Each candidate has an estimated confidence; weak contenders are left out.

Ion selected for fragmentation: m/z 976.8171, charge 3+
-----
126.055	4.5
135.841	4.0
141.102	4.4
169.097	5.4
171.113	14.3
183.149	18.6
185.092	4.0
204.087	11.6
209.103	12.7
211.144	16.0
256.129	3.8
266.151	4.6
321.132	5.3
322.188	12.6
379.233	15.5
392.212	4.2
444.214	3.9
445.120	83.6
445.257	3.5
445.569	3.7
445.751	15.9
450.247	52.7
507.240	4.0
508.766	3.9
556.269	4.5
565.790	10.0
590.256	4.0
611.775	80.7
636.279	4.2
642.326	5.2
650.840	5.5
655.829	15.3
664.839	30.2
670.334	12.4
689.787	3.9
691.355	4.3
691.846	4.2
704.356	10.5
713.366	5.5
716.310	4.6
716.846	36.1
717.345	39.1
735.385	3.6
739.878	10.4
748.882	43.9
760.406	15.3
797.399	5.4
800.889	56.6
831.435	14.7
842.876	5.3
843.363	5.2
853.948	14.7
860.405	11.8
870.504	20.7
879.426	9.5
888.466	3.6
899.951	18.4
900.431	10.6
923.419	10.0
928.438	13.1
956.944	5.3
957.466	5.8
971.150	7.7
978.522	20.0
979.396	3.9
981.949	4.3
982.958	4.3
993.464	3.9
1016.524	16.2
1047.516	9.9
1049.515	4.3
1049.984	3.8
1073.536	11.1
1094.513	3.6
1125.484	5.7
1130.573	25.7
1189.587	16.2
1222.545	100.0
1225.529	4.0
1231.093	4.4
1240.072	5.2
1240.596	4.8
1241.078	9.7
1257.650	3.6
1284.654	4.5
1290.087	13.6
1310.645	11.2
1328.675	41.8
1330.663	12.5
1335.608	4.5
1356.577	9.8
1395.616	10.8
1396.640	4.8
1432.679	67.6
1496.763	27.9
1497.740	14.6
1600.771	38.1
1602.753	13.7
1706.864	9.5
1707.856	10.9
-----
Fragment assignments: 141.102 PA-CO internal | 169.097 PA internal | 171.113 VA internal | 183.149 PL-CO internal | 185.092 PS internal | 209.103 b2 | 211.144 PL internal | 256.129 GPT internal | 266.151 PAP internal | 322.188 b3 | 379.233 PAPL internal | 392.212 y4 | 450.247 b4 | 507.240 y5 | 508.766 b11(2+) | 565.790 b13(2+) | 611.775 y12(2+) | 636.279 y6 | 655.829 b15-H2O(2+) | 664.839 b15(2+) | 704.356 b16-H2O(2+) | 713.366 b16(2+) | 716.846 y14(2+) | 717.345 y14(2+) 13C | 739.878 b17-H2O(2+) | 748.882 b17(2+) | 760.406 b8 | 797.399 b18(2+) | 800.889 y16(2+) | 831.435 b9 | 853.948 b19(2+) | 888.466 b10 | 899.951 y18(2+) | 923.419 y9 | 928.438 y19(2+) | 956.944 y20(2+) | 971.150 prec-NH3(3+) | 1016.524 b11 | 1049.515 y22(2+) | 1073.536 b12 | 1125.484 y11 | 1130.573 b13 | 1222.545 y12 | 1231.093 y27-H2O(2+) | 1310.645 b15-H2O | 1328.675 b15 | 1335.608 y13 | 1432.679 y14 | 1496.763 b17 | 1600.771 y16 | 1706.864 b19 | 1707.856 b19 13C
Matches: {"AHLQPGGVAGQGGPTPAPLPSDSSLEDGTSK": "99%"}
Calculated monoisotopic mass: 2927.4261 Da
Error: +1.2 ppm
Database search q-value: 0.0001
Protein: G protein regulated inducer of neurite outgrowth 2 (Gprin2, D3ZH78)
Order not fixed by the main ion series: A1-H2, P5-V8, P14-T15, S21-D22, S23-L25, G28-K31

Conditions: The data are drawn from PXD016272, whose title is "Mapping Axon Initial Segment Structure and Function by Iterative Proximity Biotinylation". In terms of species, the sample is from Rattus norvegicus. Recorded for this sample: strain: Sprague-Dawley; material: primary hippocampal neurons; extract: streptavidin pull-down of biotinylated proteins. Protease used: trypsin. Fragment ions were generated by HCD.